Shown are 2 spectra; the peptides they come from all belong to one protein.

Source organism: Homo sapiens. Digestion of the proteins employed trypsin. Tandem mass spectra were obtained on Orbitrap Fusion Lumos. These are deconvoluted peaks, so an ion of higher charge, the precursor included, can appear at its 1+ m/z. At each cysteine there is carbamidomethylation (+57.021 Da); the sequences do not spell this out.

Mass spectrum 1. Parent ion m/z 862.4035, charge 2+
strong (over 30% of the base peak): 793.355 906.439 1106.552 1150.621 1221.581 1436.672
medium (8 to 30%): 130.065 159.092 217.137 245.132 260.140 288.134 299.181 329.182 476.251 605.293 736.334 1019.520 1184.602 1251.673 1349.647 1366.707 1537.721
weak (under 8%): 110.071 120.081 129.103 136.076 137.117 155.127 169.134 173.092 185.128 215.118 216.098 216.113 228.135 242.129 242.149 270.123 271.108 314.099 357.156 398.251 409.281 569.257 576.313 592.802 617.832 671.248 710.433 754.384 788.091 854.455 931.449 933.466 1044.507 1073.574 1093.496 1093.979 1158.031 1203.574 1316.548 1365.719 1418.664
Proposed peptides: {"WTSQDSLLGMEFSGR(+10)": 0.99}
Marked peaks: 120.081 is F immonium; 159.092 is W immonium; 185.128 is y1; 216.098 is internal SQ; 242.149 is y2; 260.140 is a2; 270.123 is b2-H2O; 288.134 is b2; 329.182 is y3; 357.156 is b3-H2O; 476.251 is y4; 605.293 is y5; 736.334 is y6; 793.355 is y7; 906.439 is y8; 931.449 is b8; 1019.520 is y9; 1106.552 is y10; 1203.574 is y11-H2O; 1221.581 is y11; 1349.647 is y12; 1418.664 is y13-H2O; 1436.672 is y13; 1537.721 is y14

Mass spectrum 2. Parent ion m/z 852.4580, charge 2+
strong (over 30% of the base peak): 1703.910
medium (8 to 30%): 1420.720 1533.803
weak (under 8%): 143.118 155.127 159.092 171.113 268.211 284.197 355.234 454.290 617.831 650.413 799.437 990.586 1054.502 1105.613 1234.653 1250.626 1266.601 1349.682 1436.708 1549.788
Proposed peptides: {"GILADEDSSR(+10)PVWLK(+8)": 0.99}
Marked peaks: 143.118 is a2; 155.127 is y1; 159.092 is W immonium; 171.113 is b2; 268.211 is y2; 284.197 is b3; 355.234 is b4; 454.290 is y3; 617.831 is y10++; 650.413 is y5; 990.586 is y8; 1054.502 is b10; 1105.613 is y9; 1234.653 is y10; 1250.626 is b12; 1349.682 is y11; 1420.720 is y12; 1436.708 is b13; 1533.803 is y13; 1549.788 is b14; 1703.910 is precursor

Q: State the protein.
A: Fatty acid synthase (FASN, P49327).